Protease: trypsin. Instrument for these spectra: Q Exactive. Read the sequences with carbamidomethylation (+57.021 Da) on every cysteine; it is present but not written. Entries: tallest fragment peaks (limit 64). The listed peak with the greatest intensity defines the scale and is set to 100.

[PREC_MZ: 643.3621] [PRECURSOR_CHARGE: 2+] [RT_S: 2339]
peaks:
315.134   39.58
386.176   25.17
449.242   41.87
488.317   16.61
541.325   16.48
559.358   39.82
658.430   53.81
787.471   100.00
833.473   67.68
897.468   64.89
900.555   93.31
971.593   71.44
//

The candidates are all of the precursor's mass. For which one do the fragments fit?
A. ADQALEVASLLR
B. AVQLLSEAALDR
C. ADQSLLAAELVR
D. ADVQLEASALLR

Answer: A
Compare the matched b and y ions: 7 for A, 0 for B, 2 for C and 1 for D.

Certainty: 99%
Labelled peaks:
- b3, 315.134
- y4, 488.317
- y10-H2O++, 541.325
- y5, 559.358
- y6, 658.430
- y7, 787.471
- y8, 900.555
- y9, 971.593